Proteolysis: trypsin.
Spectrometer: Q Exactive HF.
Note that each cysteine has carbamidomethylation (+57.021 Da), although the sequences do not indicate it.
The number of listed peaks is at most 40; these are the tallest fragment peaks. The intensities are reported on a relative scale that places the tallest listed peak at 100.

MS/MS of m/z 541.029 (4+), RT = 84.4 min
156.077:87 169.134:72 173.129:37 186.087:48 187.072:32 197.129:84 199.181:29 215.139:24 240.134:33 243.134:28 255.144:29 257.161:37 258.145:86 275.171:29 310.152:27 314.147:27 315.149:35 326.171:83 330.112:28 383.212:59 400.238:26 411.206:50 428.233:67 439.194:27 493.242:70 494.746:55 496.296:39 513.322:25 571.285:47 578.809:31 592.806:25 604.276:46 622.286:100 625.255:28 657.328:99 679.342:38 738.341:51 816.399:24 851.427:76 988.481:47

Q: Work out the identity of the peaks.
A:
169.134  internal-PV-CO
187.072  internal-EG
197.129  internal-PV
215.139  internal-EI-CO
243.134  internal-EI
257.161  y2-H2O+
258.145  y2-NH3+
275.171  y2+
310.152  b3+
326.171  internal-PVE
439.194  b4+
493.242  y4+
494.746  b9++
592.806  b11++
604.276  y5-H2O+
622.286  y5+
625.255  b6+
657.328  b12++
738.341  b7+
851.427  b8+
988.481  b9+

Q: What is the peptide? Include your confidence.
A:
1. ATHEEGILHPVEIIESMQK - 99%

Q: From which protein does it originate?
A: Acetolactate synthase AlsS (alsS, A0A641A735), residues 359 to 377; it is shared, with other genes numbering 4.

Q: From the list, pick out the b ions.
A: b3, b4, b6, b7, b8, b9, b11 and b12.

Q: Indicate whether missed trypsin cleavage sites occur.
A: The peptide contains none.

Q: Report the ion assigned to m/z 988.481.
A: m/z 988.481 represents b9+, namely the first 9 residues (ATHEEGILH), charge 1+.